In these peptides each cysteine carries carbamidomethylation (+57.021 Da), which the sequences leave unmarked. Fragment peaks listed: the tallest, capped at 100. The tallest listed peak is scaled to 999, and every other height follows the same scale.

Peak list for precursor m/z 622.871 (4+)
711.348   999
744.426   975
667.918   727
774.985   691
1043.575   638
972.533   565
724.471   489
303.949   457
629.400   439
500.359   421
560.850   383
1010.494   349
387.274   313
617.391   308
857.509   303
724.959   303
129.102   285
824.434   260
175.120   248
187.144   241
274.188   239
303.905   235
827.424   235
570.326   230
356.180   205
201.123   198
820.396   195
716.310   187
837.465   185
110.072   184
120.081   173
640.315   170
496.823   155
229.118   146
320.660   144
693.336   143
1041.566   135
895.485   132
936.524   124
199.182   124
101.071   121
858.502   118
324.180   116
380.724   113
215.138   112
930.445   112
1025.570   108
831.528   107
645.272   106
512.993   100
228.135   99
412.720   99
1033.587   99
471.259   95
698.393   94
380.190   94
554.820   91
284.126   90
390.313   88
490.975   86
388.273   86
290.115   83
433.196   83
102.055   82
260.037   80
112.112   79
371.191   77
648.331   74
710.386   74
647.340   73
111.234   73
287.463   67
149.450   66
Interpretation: KAN[Deamidated]GVVQELTLTLQALGLPRPLR (confidence 90%)
Modified residues: deamidation on N3
Elemental formula: C111H194N32O32
Theoretical neutral mass: 2487.4537 Da
Share of listed intensity explained: 26%
Protein's organism: Mus musculus
Precursor neutral mass: 2487.455 Da
Order not shown by the fragments: K1-V5, A15-L22
Interpreted peaks:
ion	m/z
y1	175.120
y9^2	496.823
y10^2	560.850
y11^2	617.391
y12^2	667.918
y13^2	724.471
y14^2	774.985
y15^2	831.528
b5	471.259
b6	570.326
b7	698.393
b8	827.424
b10	1041.566
internal QEL	371.191
imm Q	101.071
imm E	102.055

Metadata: Organism: Mus musculus. Sample conditions: genotype: wild type; health: healthy. Cleaved with trypsin. Instrument: Q Exactive HF-X (fragmentation by HCD).